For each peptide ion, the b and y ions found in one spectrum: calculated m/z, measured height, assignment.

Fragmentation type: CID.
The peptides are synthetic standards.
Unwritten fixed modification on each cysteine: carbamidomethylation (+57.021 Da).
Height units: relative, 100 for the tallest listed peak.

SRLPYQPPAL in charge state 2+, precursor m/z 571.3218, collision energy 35
244.140	2	b2
300.192	2	y3
357.224	4	b3
397.245	100	y4
421.730	10	b7++
454.277	2	b4
470.256	7	b8++
505.775	38	b9++
525.303	5	y5
527.806	3	y9++
617.341	6	b5
745.399	94	b6
785.419	4	y7
842.452	1	b7
898.503	4	y8
1010.542	3	b9

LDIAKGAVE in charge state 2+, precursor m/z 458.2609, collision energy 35
148.060	21	y1
229.118	45	b2
247.129	10	y2
318.166	2	y3
335.200	2	b7++
342.202	21	b3
344.205	20	y7++
375.187	21	y4
384.734	7	b8++
401.719	24	y8++
413.239	9	b4
503.282	18	y5
541.334	7	b5
574.320	68	y6
598.356	2	b6
669.393	13	b7
687.404	100	y7
768.461	57	b8
802.430	12	y8

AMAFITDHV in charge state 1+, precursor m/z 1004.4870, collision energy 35
370.172	5	y3
421.190	5	b4
471.220	21	y4
534.274	8	b5
584.304	11	y5
635.322	4	b6
731.372	14	y6
750.349	11	b7
802.409	15	y7
887.408	100	b8
933.450	3	y8